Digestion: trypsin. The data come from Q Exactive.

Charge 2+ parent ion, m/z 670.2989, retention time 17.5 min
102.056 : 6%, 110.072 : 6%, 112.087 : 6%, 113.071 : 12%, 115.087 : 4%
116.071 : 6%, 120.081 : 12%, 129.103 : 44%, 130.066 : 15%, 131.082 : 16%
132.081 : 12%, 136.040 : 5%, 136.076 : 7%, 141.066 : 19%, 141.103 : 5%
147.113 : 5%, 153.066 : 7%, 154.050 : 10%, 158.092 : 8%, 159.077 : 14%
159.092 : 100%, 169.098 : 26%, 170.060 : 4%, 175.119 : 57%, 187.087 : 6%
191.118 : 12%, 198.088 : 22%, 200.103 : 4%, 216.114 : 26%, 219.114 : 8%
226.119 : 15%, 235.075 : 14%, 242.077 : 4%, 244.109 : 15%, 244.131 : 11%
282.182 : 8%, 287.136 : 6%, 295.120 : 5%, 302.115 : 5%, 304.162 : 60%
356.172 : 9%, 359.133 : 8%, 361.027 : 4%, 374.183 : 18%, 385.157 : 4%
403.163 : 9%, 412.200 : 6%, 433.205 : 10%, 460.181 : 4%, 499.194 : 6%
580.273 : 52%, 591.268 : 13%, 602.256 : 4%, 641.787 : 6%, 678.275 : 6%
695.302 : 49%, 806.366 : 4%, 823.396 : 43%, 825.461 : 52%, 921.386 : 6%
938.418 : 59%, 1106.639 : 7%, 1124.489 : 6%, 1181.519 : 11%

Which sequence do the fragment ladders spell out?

Neutral mass 1338.583 Da (precursor m/z 670.2989, 2+).

y ions: C-terminus first, starting mass water plus a proton (19.018):
y1 175.119: +156.101 = R
y2 304.162: +129.043 = E
y3 433.205: +129.043 = E
y4 580.273: +147.068 = F
y5 695.302: +115.029 = D
y6 823.396: +128.094 = K
y7 938.418: +115.022 = D
y8 1124.489: +186.071 = W
y9 1181.519: +57.030 = G
MH+ minus the last y ion: 158.07 = a gap that may be A + S, or G + T (this step gives no order)

So far the sequence reads (158.07 Da)GWDKDFEER, with masses in place of the unread parts.

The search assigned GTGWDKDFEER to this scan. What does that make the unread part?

Gap 158.07 -> GT (158.069)
Its calculated mass is 1338.584 Da, and the precursor gives 1338.583.

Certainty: 0.99
Fragment assignments:
102.056  E immonium
112.087  R-NH3 immonium
120.081  F immonium
131.082  a2
141.066  b2-H2O
158.092  y1-NH3
159.077  b2
159.092  W immonium
175.119  y1
198.088  b3-H2O
216.114  int GW-CO
244.109  int GW
244.131  int DK
287.136  y2-NH3
302.115  int WD
304.162  y2
359.133  int GWD
412.200  y6++
433.205  y3
460.181  int TGWD
499.194  b5-H2O
580.273  y4
591.268  y9++
641.787  y10++
678.275  y5-NH3
695.302  y5
806.366  y6-NH3
823.396  y6
921.386  y7-NH3
938.418  y7
1124.489  y8
1181.519  y9